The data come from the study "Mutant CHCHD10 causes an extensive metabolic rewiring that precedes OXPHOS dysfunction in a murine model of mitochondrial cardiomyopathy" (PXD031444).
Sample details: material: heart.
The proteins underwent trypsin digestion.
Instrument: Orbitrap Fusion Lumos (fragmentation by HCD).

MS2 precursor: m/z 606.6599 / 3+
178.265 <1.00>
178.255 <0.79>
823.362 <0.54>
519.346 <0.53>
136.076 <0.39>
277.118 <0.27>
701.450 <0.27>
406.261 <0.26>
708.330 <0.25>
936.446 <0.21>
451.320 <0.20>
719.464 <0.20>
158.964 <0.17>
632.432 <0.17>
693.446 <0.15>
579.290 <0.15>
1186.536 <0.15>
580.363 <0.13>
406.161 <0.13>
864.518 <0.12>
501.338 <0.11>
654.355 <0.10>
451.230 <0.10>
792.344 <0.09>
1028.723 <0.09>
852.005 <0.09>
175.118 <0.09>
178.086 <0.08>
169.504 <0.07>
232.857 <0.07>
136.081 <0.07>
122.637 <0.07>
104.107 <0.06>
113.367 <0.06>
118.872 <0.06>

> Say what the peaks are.
175.118: y1
451.230: y3
579.290: y4
708.330: y5
823.362: y6
936.446: y7
1186.536: y9
406.261: b1
519.346: b2
632.432: b3
719.464: b4
501.338: b2-H2O
701.450: b4-H2O
864.518: b5-H2O
277.118: int FE
136.076: imm Y

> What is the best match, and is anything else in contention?
[TMTpro]-TIISYIDEQFER, confident

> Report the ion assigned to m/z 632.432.
At m/z 632.432: b3, corresponding to the first 3 residues (TII), charge 1+.

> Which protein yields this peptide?
Septin-2 (Septin2, P42208), residues 117 to 128.